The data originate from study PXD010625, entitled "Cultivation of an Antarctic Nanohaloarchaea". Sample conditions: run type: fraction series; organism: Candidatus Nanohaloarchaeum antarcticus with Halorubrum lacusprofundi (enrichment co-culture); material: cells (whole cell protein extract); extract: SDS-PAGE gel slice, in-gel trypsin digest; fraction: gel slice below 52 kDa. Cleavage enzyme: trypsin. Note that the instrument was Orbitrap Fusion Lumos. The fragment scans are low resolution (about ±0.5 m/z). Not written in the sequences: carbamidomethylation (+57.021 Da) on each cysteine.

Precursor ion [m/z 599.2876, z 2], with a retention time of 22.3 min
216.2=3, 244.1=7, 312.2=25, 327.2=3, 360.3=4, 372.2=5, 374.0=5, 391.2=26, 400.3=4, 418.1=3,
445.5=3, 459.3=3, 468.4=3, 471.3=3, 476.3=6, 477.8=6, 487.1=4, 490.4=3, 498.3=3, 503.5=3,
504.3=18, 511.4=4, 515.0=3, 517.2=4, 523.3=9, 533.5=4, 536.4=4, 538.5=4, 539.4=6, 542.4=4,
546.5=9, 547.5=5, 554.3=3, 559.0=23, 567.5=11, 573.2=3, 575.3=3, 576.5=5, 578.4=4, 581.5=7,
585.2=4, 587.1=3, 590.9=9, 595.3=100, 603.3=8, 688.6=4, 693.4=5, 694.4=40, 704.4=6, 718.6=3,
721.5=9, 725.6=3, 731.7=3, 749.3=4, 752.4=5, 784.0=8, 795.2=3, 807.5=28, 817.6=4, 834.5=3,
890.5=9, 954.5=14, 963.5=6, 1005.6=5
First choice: NEM(+15.99)IVPADHR
Reliability: confident, 99%
Mods: oxidation on M3 | Theoretical neutral mass: 1196.5608 Da | Precursor error: -0.1 ppm | Share of listed intensity explained: 57% | Bond coverage: 6 of 9 | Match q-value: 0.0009 | Measured neutral mass: 1196.561 Da | Stretches of unproven order: N1-E2, A7-D8, H9-R10
Fragment ions: 595.3 = y5 | 694.4 = y6 | 807.5 = y7 | 391.2 = b3 | 312.2 = y2 | 504.3 = b4 | 954.5 = y8 | 603.3 = b5 | 244.1 = b2 | 476.3 = a4 | 477.8 = y8^2 | 1005.6 = b9-18 | 374.0 = b3-17 | 578.4 = y5-17 | 585.2 = b5-18 | 487.1 = b4-17 | 498.3 = y4 | 575.3 = a5 | 216.2 = a2